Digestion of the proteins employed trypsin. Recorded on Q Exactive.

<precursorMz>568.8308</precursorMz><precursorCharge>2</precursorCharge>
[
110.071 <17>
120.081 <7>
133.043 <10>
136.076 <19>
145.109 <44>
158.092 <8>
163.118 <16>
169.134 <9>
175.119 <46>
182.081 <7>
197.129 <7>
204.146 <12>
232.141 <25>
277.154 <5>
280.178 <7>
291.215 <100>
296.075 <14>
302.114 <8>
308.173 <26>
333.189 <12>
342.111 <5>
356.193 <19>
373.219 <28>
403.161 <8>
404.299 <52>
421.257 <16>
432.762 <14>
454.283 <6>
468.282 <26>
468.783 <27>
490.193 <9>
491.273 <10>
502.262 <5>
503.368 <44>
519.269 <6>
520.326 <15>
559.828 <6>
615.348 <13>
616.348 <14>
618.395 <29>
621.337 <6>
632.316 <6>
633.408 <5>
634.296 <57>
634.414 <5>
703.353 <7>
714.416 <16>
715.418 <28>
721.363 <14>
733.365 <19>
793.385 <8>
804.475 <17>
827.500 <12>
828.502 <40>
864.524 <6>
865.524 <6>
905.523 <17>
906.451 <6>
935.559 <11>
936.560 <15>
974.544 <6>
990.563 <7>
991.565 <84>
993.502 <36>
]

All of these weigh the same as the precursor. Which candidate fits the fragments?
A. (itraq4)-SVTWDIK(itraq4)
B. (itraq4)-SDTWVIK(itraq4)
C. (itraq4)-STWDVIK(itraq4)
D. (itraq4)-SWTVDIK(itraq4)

Choice C ((itraq4)-STWDVIK(itraq4)). b and y ions matched: 5 for A, 7 for B, 11 for C and 7 for D.

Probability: 0.99
What each peak is: 291.215 y1, 404.299 y2, 503.368 y3, 618.395 y4, 804.475 y5, 905.523 y6, 232.141 b1, 333.189 b2, 519.269 b3, 634.296 b4, 733.365 b5, 204.146 a1, 491.273 a3, 559.828 p-H2O 2+, 403.161 int(TWD), 145.109 tag ion